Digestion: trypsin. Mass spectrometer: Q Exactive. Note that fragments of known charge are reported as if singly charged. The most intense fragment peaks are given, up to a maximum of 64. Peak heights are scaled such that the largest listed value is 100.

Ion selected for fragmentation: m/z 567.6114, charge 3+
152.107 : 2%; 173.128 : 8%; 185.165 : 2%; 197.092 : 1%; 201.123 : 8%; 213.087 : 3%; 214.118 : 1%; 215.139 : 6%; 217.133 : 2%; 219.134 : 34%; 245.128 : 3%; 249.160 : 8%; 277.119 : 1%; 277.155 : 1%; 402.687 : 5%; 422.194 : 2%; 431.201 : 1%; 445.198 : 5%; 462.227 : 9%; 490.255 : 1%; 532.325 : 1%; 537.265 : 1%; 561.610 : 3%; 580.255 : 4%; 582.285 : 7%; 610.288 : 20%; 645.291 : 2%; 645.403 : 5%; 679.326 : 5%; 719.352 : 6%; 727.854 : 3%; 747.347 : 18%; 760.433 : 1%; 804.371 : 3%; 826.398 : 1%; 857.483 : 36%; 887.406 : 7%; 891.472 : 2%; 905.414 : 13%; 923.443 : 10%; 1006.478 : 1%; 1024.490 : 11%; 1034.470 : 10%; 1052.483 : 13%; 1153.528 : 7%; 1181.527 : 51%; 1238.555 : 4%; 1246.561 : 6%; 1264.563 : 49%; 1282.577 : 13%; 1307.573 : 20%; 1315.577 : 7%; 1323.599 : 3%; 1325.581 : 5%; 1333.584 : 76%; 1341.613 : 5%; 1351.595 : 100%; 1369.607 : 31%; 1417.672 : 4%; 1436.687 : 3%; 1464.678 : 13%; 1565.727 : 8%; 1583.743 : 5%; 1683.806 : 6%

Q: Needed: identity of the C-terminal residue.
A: Valine [V].

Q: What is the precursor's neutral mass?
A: First m/z − 1.00728, then × 3: 1699.812 Da.

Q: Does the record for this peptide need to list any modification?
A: Yes, it bears carbamidomethylation on C4.

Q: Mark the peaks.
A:
y2 +TV 219.134
b5 610.288
b6 +H 747.347
b7 +G 804.371
b7++ 402.687
b8 +T 905.414
b9 +F 1052.483
b10 +E 1181.527
b11 +T 1282.577
b12 +S 1369.607
b14 +LT 1583.743
y2-H2O 201.123
y10-H2O++ 537.265
b8-H2O 887.406
b9-H2O 1034.470
b11-H2O 1264.563
b12-H2O 1351.595
b13-H2O 1464.678
b14-H2O 1565.727
a6 719.352
a9 1024.490
a10 1153.528
a12 1341.613
precursor-H2O+++ 561.610
int(LT) 215.139
int(FE) 277.119

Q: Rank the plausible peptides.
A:
- RVGC(cam)HHGTFETSLTV (confidence 99%)